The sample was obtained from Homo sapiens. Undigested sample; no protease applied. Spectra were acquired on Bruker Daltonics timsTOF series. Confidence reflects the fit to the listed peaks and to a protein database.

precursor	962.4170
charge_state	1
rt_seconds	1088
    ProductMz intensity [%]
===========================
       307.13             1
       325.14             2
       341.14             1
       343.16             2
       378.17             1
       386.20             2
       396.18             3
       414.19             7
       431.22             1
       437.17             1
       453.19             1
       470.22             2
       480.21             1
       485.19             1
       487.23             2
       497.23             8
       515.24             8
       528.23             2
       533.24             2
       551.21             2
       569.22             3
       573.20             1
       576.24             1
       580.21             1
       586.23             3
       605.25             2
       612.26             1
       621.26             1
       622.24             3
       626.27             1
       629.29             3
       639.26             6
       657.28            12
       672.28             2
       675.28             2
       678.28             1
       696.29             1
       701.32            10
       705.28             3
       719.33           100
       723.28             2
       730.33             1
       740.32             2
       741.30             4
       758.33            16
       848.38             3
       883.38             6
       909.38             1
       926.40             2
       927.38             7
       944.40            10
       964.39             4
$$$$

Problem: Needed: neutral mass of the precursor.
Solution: 961.410 Da; that is (m/z − 1.00728) times 1.

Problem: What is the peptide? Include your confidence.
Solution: {"NEPGSTATW": "confident, 99%"}

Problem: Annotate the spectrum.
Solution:
| m/z | ion |
|---|---|
| 719.33 | y7 |
| 848.38 | y8 +E |
| 341.14 | b3 +NEP |
| 485.19 | b5 +GS |
| 586.23 | b6 +T |
| 657.28 | b7 +A |
| 758.33 | b8 +T |
| 701.32 | y7-H2O |
| 569.22 | b6-NH3 |
| 639.26 | b7-H2O |
| 740.32 | b8-H2O |
| 741.30 | b8-NH3 |
| 629.29 | a7 |
| 730.33 | a8 |
| 944.40 | p-H2O |
| 343.16 | internal PGST |
| 414.19 | internal PGSTA |
| 515.24 | internal PGSTAT |

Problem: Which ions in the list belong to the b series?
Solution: b3, b5, b6, b7 and b8.

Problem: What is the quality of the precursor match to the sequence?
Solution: The expected m/z is 962.4214, making the error -4.6 ppm.